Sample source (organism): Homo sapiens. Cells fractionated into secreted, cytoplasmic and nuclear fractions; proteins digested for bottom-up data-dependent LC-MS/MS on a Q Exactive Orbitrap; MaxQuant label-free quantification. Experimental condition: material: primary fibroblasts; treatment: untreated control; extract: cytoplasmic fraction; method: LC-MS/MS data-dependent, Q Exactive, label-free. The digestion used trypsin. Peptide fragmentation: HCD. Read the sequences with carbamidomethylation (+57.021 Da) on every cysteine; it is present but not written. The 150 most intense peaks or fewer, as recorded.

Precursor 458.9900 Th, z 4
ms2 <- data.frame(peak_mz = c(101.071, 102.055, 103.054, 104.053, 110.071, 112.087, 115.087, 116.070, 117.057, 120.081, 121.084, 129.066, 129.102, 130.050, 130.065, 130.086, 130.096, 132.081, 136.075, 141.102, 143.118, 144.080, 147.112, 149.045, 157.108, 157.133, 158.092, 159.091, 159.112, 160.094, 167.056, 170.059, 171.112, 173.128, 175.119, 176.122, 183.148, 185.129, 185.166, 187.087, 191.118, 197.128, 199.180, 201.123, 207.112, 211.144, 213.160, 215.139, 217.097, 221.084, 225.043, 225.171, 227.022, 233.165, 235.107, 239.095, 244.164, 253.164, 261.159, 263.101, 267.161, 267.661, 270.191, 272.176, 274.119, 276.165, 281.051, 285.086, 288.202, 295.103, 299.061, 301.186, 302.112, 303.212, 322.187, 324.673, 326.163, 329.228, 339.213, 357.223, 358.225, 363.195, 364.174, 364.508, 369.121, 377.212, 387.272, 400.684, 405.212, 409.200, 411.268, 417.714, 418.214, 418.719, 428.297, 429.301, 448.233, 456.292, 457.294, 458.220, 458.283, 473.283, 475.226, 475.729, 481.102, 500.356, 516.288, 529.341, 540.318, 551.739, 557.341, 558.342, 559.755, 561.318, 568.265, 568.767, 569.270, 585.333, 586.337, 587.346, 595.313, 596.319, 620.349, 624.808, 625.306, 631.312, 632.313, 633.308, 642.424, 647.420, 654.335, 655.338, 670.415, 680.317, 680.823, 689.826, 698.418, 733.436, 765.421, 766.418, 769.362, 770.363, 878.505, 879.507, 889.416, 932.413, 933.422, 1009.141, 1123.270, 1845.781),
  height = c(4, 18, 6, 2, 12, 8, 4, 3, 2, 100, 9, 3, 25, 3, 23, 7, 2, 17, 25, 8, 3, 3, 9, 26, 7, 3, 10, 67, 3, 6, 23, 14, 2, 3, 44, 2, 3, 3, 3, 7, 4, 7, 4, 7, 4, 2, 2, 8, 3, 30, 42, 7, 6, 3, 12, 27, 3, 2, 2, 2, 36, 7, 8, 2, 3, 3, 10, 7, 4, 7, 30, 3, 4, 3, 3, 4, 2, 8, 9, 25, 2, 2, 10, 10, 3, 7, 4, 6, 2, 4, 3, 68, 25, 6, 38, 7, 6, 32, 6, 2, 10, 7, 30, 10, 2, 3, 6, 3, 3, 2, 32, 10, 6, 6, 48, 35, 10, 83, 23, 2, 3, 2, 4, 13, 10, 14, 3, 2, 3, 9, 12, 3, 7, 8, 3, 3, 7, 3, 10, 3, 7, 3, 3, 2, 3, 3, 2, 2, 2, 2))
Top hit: RLSVEIWDWDRTTR
Posterior probability: 99%
Modifications: none
Formula: C81H125N25O24
Error: -1.1 ppm
Share of listed intensity explained: 52%
Cleavages seen: 12 of 13
Taxon: Homo sapiens
Fragment assignments:
| m/z | ion |
|---|---|
| 102.055 | imm(E) |
| 112.087 | imm(R-NH3) |
| 157.108 | y1-H2O |
| 158.092 | y1-NH3 |
| 159.091 | imm(W) |
| 160.094 | imm(W) M+1 |
| 173.128 | int LS-CO |
| 175.119 | y1 |
| 176.122 | y1 M+1 |
| 201.123 | int LS |
| 253.164 | b2-NH3 |
| 267.161 | y4 2+ |
| 267.661 | y4 2+ M+1 |
| 270.191 | b2 |
| 274.119 | int WD-CO |
| 276.165 | y2 |
| 302.112 | int WD |
| 324.673 | y5 2+ |
| 329.228 | a3 |
| 339.213 | b3-H2O |
| 357.223 | b3 |
| 358.225 | b3 M+1 |
| 377.212 | y3 |
| 409.200 | y6-NH3 2+ |
| 417.714 | y6 2+ |
| 418.214 | y6 2+ M+1 |
| 418.719 | y6 2+ M+2 |
| 428.297 | a4 |
| 429.301 | a4 M+1 |
| 456.292 | b4 |
| 457.294 | b4 M+1 |
| 475.226 | y7 2+ |
| 475.729 | y7 2+ M+1 |
| 516.288 | y4-NH3 |
| 557.341 | a5 |
| 558.342 | a5 M+1 |
| 559.755 | y8-NH3 2+ |
| 568.265 | y8 2+ |
| 568.767 | y8 2+ M+1 |
| 569.270 | y8 2+ M+2 |
| 585.333 | b5 |
| 586.337 | b5 M+1 |
| 587.346 | b5 M+2 |
| 624.808 | y9 2+ |
| 625.306 | y9 2+ M+1 |
| 631.312 | y5-NH3 |
| 632.313 | y5-NH3 M+1 |
| 680.317 | y10-H2O 2+ |
| 680.823 | y10-H2O 2+ M+1 |
| 698.418 | b6 |
| 932.413 | y7-NH3 |
| 933.422 | y7-NH3 M+1 |